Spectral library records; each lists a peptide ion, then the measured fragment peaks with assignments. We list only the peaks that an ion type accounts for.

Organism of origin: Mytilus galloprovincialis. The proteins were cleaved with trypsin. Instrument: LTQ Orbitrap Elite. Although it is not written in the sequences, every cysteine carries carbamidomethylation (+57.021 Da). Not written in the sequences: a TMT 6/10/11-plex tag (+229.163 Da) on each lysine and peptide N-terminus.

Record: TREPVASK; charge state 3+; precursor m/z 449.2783
m/z: 102.055 | height: 91 | assignment: imm(E)
m/z: 230.170 | height: 426 | assignment: tag ion
m/z: 376.276 | height: 259 | assignment: y1
m/z: 463.308 | height: 482 | assignment: y2
m/z: 470.293 | height: 259 | assignment: b2-NH3
m/z: 487.320 | height: 48 | assignment: b2
m/z: 534.345 | height: 842 | assignment: y3
m/z: 599.336 | height: 999 | assignment: b3-NH3
m/z: 633.416 | height: 151 | assignment: y4
m/z: 696.390 | height: 47 | assignment: b4-NH3
m/z: 730.466 | height: 383 | assignment: y5
m/z: 795.457 | height: 106 | assignment: b5-NH3
m/z: 855.526 | height: 67 | assignment: a6
m/z: 883.528 | height: 43 | assignment: b6
Match probability: 0.99

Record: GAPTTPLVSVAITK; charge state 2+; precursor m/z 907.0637
m/z: 183.149 | height: 121 | assignment: PL-CO internal
m/z: 211.144 | height: 168 | assignment: PL internal
m/z: 230.171 | height: 757 | assignment: tag ion
m/z: 287.192 | height: 387 | assignment: b1
m/z: 310.213 | height: 118 | assignment: PLV internal
m/z: 330.234 | height: 784 | assignment: a2
m/z: 358.229 | height: 869 | assignment: b2
m/z: 376.275 | height: 340 | assignment: y1
m/z: 477.324 | height: 545 | assignment: y2
m/z: 528.333 | height: 190 | assignment: a4
m/z: 556.329 | height: 400 | assignment: b4
m/z: 590.409 | height: 320 | assignment: y3
m/z: 629.382 | height: 422 | assignment: a5
m/z: 639.367 | height: 143 | assignment: b5-H2O
m/z: 657.378 | height: 718 | assignment: b5
m/z: 661.446 | height: 473 | assignment: y4
m/z: 760.516 | height: 229 | assignment: y5
m/z: 839.519 | height: 190 | assignment: a7
m/z: 847.546 | height: 701 | assignment: y6
m/z: 867.513 | height: 552 | assignment: b7
m/z: 938.591 | height: 122 | assignment: a8
m/z: 946.613 | height: 291 | assignment: y7
m/z: 966.580 | height: 351 | assignment: b8
m/z: 1035.603 | height: 159 | assignment: b9-H2O
m/z: 1053.616 | height: 429 | assignment: b9
m/z: 1152.683 | height: 297 | assignment: b10
m/z: 1156.751 | height: 999 | assignment: y9
m/z: 1223.726 | height: 323 | assignment: b11
m/z: 1257.795 | height: 144 | assignment: y10
m/z: 1336.794 | height: 153 | assignment: b12
m/z: 1455.893 | height: 523 | assignment: y12
Match probability: 0.99

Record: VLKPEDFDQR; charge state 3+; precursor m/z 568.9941
m/z: 101.072 | height: 71 | assignment: imm(Q)
m/z: 120.081 | height: 160 | assignment: imm(F)
m/z: 175.119 | height: 242 | assignment: y1
m/z: 230.171 | height: 891 | assignment: tag ion
m/z: 286.153 | height: 95 | assignment: y2-NH3
m/z: 301.245 | height: 143 | assignment: a1
m/z: 303.179 | height: 999 | assignment: y2
m/z: 329.239 | height: 265 | assignment: b1
m/z: 442.323 | height: 167 | assignment: b2
m/z: 565.275 | height: 133 | assignment: y4
m/z: 906.399 | height: 413 | assignment: y7
Match probability: 0.99

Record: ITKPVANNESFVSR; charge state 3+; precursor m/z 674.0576
m/z: 120.081 | height: 121 | assignment: imm(F)
m/z: 175.119 | height: 210 | assignment: y1
m/z: 230.170 | height: 999 | assignment: tag ion
m/z: 245.125 | height: 60 | assignment: y2-NH3
m/z: 315.259 | height: 142 | assignment: a1
m/z: 343.254 | height: 158 | assignment: b1
m/z: 444.302 | height: 68 | assignment: b2
m/z: 595.319 | height: 189 | assignment: y5
m/z: 838.404 | height: 77 | assignment: y7
m/z: 952.449 | height: 157 | assignment: y8
m/z: 1023.485 | height: 192 | assignment: y9
m/z: 1122.560 | height: 94 | assignment: y10
m/z: 1201.593 | height: 77 | assignment: y11-H2O
m/z: 1219.608 | height: 971 | assignment: y11
m/z: 1425.844 | height: 89 | assignment: b9
Match probability: 0.99